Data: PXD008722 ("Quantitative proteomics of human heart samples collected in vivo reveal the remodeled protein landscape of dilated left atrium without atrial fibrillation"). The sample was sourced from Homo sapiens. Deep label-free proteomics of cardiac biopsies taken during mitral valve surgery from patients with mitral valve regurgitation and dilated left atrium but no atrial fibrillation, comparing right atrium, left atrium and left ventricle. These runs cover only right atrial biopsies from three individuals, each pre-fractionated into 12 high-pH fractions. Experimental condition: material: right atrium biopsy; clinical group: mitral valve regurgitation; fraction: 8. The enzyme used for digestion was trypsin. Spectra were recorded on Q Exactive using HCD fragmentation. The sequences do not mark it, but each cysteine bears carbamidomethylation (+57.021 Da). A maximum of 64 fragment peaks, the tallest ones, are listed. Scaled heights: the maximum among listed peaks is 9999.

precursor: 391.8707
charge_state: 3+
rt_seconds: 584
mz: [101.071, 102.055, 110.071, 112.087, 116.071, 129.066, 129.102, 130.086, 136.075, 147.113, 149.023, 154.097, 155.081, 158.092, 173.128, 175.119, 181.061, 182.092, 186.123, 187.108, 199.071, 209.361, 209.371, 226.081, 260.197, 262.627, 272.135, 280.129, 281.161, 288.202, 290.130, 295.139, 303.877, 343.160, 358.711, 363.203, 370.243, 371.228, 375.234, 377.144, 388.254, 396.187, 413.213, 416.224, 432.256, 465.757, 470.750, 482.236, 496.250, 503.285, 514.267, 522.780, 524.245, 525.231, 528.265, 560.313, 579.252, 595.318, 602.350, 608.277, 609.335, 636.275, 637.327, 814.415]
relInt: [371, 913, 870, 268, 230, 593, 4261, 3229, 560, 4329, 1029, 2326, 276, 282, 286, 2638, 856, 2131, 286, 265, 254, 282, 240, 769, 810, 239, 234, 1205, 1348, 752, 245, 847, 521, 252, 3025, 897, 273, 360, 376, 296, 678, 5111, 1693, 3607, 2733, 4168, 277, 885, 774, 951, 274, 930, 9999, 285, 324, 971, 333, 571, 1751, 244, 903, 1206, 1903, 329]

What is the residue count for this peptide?
Residue count: 11.

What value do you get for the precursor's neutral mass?
M = (m/z − 1.00728) × 3 = 1172.590 Da.

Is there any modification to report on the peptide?
No.

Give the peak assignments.
y1 at 175.119 | y2 at 288.202 | y3 at 375.234 | y4 at 432.256 | y6 at 560.313 | y7^2 at 358.711 | y8^2 at 416.224 | y9^2 at 465.757 | y10^2 at 522.780 | b3 at 343.160 | y1-NH3 at 158.092 | y8-NH3 at 814.415 | y10-NH3^2 at 514.267 | b2-H2O at 226.081 | a1 at 102.055 | imm(R-NH3) at 112.087

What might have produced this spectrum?
#1 ENVDRGAGSIR: 99%

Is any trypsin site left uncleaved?
The number of missed sites is 1: after R5.

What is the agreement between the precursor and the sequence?
The calculated m/z comes out at 391.8705, for an error of +0.4 ppm.

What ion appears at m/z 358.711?
At m/z 358.711 the ion is y7^2, which denotes the last 7 residues (RGAGSIR), charge 2+.